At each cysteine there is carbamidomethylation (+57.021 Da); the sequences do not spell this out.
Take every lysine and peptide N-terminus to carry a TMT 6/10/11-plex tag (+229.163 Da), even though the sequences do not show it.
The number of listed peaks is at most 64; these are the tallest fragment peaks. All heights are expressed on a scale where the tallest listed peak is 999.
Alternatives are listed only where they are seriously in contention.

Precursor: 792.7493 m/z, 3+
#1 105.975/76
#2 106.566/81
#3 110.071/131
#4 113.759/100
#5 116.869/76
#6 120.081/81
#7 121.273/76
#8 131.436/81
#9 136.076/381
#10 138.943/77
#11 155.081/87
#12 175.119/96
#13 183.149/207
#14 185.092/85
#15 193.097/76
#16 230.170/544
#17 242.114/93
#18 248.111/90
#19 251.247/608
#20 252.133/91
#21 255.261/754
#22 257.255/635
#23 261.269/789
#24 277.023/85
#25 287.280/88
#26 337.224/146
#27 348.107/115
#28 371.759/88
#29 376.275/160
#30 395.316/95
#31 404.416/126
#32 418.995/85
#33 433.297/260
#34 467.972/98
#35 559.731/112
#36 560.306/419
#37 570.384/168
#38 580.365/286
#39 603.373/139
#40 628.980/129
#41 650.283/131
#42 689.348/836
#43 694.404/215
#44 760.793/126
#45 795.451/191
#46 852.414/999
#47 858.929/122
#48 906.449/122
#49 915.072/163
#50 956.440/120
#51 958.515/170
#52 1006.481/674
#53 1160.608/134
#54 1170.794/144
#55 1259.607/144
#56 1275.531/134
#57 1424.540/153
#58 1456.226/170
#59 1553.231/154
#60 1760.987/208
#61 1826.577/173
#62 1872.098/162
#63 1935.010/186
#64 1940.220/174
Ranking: {"CAVEYPGPITTYTNFGK": "99%"}
PTMs: only the fixed ones
Molecular formula: C103[13C]8H168N22[15N]2O31S
Calculated monoisotopic mass: 2375.2237 Da
Error: +1.0 ppm
Backbone bonds with an ion: 11 of 16
Order taken from the database: C1-V3, P6-G7, P8-I9
Ions assigned:
imm. F	120.081
imm. Y	136.076
whole tag	230.170
internal PGP	252.133
y1	376.275
y2	433.297
b3	560.306
y3	580.365
b4	689.348
y4	694.404
y5	795.451
b5	852.414
y6	958.515
b7	1006.481
y8	1160.608

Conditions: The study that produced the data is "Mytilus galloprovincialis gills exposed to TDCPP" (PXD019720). Species of origin: Mytilus galloprovincialis. Recorded for this sample: run type: fraction series; material: gills; mixed conditions: control, solvent control (acetone) and TDCPP 10 µg/L at 7 and 28 days; extract: high pH reversed-phase peptide fraction; fraction: fraction 5. Proteins were cut into peptides with trypsin. Instrument: LTQ Orbitrap Elite.